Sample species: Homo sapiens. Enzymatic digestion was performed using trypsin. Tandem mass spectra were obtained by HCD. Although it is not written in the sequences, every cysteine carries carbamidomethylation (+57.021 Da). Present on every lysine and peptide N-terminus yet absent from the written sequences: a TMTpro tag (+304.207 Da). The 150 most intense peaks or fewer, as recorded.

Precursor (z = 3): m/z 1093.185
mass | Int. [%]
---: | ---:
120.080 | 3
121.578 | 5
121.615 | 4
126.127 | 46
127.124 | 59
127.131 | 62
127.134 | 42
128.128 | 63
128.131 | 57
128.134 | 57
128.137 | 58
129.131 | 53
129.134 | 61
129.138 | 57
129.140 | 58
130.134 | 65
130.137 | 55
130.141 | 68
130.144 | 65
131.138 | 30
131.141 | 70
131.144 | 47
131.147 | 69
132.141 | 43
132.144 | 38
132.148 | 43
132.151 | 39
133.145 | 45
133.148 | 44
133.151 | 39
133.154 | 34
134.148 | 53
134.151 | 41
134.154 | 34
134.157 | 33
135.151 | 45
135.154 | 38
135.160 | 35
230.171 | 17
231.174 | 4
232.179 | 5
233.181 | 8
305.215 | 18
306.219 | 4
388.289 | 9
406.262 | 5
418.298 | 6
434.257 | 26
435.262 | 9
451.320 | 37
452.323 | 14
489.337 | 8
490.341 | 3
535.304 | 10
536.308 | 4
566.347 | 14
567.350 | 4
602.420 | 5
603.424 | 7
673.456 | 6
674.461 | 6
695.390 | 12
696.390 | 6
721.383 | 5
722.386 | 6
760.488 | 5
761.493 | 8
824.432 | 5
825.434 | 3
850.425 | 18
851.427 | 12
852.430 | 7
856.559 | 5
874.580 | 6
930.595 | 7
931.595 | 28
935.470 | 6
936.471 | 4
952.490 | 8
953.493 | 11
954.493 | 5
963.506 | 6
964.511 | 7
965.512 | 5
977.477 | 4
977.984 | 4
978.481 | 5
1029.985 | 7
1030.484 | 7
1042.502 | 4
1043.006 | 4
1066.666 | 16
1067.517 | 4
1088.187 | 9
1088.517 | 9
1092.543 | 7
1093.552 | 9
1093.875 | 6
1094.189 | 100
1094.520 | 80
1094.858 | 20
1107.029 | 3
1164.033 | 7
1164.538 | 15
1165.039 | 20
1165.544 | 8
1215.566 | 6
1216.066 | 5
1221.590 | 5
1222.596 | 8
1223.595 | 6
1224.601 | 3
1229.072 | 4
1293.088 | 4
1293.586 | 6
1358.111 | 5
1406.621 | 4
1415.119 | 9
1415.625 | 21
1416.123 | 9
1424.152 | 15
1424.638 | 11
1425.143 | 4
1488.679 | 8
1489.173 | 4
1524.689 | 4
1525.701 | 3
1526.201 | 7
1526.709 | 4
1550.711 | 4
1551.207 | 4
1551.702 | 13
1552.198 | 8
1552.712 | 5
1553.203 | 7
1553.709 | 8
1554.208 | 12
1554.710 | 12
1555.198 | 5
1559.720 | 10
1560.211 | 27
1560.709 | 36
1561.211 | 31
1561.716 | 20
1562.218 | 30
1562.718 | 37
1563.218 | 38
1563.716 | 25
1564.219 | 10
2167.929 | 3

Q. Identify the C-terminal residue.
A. Lysine (K).

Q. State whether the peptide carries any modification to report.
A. Nope.

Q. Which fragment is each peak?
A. y1 +K = 451.320 | y2 +D = 566.347 | y3 +E = 695.390 | y4 +E = 824.432 | y5 +Q = 952.490 | y6 +D = 1067.517 | b1 +E = 434.257 | b2 +T = 535.304 | b3 +W = 721.383 | b4 +E = 850.425 | b5 +L = 963.506 | b7 +EE = 1221.590 | y5-NH3 = 935.470 | y10-NH3 = 1550.711 | a1 = 406.262 | F immonium = 120.080 | cleaved tag = 305.215 | tag reporter = 126.127 | tag reporter = 127.124 | tag reporter = 127.131 | tag reporter = 127.134 | tag reporter = 128.128 | tag reporter = 128.131 | tag reporter = 128.134 | tag reporter = 128.137 | tag reporter = 129.131 | tag reporter = 129.134 | tag reporter = 129.138 | tag reporter = 129.140 | tag reporter = 130.134 | tag reporter = 130.137 | tag reporter = 130.141 | tag reporter = 130.144 | tag reporter = 131.138 | tag reporter = 131.141 | tag reporter = 131.144 | tag reporter = 131.147 | tag reporter = 132.141 | tag reporter = 132.144 | tag reporter = 132.148 | tag reporter = 132.151 | tag reporter = 133.145 | tag reporter = 133.148 | tag reporter = 133.151 | tag reporter = 133.154 | tag reporter = 134.148 | tag reporter = 134.151 | tag reporter = 134.154 | tag reporter = 134.157 | tag reporter = 135.151 | tag reporter = 135.154 | tag reporter = 135.160 | cleaved tag M+1 = 306.219 | b1 M+1 = 435.262 | y1 M+1 = 452.323 | b2 M+1 = 536.308 | y2 M+1 = 567.350 | y3 M+1 = 696.390 | y4 M+1 = 825.434 | b4 M+1 = 851.427 | b4 M+2 = 852.430 | y5-NH3 M+1 = 936.471 | b5 M+1 = 964.511 | b5 M+2 = 965.512

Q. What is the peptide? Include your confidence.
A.
1. ETWELEEFREGIEEEDQEEDK - very strong

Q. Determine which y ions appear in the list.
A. y1, y2, y3, y4, y5 and y6.

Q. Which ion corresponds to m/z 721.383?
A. m/z 721.383, ion b3, the first 3 residues (ETW), charge 1+.

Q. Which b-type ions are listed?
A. b1, b2, b3, b4, b5 and b7.